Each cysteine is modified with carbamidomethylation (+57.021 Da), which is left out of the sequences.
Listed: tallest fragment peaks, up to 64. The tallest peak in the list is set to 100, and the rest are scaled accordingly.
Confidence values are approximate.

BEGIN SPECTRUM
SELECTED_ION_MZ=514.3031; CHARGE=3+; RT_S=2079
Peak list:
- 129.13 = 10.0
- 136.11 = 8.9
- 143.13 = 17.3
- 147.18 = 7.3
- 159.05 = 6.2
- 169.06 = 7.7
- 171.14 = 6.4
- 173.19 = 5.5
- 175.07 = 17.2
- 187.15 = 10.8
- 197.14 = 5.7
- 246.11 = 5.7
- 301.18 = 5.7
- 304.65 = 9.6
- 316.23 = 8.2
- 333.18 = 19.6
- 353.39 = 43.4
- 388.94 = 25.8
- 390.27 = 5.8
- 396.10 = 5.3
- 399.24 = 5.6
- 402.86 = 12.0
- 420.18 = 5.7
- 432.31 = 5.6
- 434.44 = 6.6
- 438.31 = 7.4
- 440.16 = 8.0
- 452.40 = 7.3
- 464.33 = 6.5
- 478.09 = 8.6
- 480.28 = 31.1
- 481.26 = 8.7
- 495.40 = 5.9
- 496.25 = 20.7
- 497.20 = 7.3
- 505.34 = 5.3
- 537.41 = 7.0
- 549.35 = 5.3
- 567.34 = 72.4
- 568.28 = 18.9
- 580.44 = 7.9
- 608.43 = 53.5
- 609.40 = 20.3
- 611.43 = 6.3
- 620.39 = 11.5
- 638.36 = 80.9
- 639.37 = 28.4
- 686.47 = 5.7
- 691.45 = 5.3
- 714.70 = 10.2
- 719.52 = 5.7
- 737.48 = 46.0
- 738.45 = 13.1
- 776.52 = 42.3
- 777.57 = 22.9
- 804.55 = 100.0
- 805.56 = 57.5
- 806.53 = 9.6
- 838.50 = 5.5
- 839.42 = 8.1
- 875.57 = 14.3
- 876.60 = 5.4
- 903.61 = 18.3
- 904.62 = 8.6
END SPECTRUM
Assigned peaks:
m/z 143.13: a2
m/z 171.14: b2
m/z 175.07: y1
m/z 246.11: y2
m/z 304.65: b6 2+
m/z 316.23: y3-NH3
m/z 333.18: y3
m/z 353.39: b7 2+
m/z 402.86: b8 2+
m/z 452.40: b9 2+
m/z 480.28: y4
m/z 481.26: y4 isotope
m/z 537.41: b5
m/z 549.35: y5-H2O
m/z 567.34: y5
m/z 568.28: y5 isotope
m/z 580.44: a6
m/z 608.43: b6
m/z 609.40: b6 isotope
m/z 620.39: y6-H2O or y12-H2O 2+
m/z 638.36: y6
m/z 639.37: y6 isotope
m/z 714.70: y14 2+
m/z 737.48: y7
m/z 738.45: y7 isotope
m/z 804.55: b8
m/z 805.56: b8 isotope
m/z 903.61: b9
m/z 904.62: b9 isotope
Rank 1: LGIRPAPVVASFSAR [very strong]
Calculated monoisotopic mass: 1539.8885 Da; Precursor error: -0.7 ppm; Share of listed intensity explained: 69%; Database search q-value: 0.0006; Residues the ladder does not order: I3-P5

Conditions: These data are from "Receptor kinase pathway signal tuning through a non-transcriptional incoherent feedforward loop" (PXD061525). Taxonomy: Arabidopsis thaliana. The sample: treatment: CLE45 peptide; material: cotyledons (VISUAL assay); dose: 100 nM; time: 30 min treatment; extract: anti-GFP immunoprecipitate, MAKR5 gel band 60-100 kDa. Peptides were generated by digestion with trypsin. Mass spectrometer: Orbitrap Fusion. Fragment masses are of low resolution, good to about 0.5 m/z.